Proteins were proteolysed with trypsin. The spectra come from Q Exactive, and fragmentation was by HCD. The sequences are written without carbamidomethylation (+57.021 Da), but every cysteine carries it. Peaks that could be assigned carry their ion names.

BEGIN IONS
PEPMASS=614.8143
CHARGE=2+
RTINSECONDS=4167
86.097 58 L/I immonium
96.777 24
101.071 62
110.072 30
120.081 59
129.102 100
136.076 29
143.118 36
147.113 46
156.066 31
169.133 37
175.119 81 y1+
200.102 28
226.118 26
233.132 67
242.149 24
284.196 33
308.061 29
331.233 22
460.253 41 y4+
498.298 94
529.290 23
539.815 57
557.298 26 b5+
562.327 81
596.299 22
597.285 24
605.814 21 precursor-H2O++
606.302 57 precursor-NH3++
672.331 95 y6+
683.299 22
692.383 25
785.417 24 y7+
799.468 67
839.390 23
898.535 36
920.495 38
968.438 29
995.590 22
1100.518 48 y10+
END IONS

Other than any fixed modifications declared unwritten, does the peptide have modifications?
No, there is none to report.

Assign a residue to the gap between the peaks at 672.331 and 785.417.
A difference of 113.086 is observed; it matches leucine or isoleucine (L/I), residue mass 113.084.

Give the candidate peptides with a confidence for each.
{"KGEELPDGVER": "99%"}

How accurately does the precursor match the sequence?
By calculation the m/z is 614.8120, which means an error of +3.7 ppm.

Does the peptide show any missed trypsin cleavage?
1 found, after K1.

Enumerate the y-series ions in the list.
y1, y4, y6, y7 and y10.

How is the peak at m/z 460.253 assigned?
m/z 460.253 is labelled y4+, which refers to the last 4 residues (GVER), charge 1+.